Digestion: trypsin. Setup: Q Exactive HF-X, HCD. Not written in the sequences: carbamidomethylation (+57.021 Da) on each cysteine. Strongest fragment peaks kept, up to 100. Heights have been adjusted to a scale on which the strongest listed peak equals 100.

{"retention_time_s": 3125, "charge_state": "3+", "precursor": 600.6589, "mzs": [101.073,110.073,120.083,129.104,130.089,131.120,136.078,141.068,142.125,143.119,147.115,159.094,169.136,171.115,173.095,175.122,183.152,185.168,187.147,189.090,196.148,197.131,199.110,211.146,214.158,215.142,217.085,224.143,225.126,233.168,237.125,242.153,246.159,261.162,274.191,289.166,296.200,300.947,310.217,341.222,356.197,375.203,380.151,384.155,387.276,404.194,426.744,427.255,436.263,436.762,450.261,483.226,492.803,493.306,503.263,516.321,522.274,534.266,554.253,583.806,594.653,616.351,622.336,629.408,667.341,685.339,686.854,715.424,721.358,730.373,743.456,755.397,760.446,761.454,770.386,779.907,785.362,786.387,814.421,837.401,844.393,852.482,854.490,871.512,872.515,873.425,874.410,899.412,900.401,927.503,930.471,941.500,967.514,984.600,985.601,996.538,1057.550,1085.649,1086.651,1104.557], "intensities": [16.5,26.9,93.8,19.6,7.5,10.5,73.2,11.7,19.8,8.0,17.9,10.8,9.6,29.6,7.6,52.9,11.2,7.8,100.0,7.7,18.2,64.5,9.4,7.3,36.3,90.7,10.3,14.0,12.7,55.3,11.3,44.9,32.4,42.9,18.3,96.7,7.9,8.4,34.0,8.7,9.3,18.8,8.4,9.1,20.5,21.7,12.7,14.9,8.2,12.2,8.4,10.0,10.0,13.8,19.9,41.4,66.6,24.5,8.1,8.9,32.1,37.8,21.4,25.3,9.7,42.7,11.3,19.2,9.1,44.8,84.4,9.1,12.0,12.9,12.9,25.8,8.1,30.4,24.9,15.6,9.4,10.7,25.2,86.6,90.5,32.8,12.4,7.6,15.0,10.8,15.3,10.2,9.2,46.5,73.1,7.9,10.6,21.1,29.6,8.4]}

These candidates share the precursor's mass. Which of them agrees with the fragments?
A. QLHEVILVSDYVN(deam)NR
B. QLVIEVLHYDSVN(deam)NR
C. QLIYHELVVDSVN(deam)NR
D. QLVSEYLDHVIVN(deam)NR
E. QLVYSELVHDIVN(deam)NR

D

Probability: 95%
Peak assignments:
m/z 289.166: y2
m/z 136.078: imm. Y
m/z 175.122: y1
m/z 242.153: b2
m/z 730.373: y12^2+
m/z 616.351: y5
m/z 214.158: a2
m/z 594.653: p-H2O^3+
m/z 110.073: imm. H
m/z 779.907: y13^2+
m/z 534.266: b9-H2O^2+
m/z 404.194: y3
m/z 622.336: y10^2+
m/z 503.263: y4
m/z 715.424: y6
m/z 101.073: a1
m/z 930.471: b8-H2O
m/z 224.143: b2-H2O
m/z 225.126: b2-NH3
m/z 426.744: y7^2+
m/z 686.854: y11^2+
m/z 852.482: y7
m/z 967.514: y8
m/z 583.806: b10-H2O^2+
m/z 341.222: b3
m/z 380.151: internal-SEY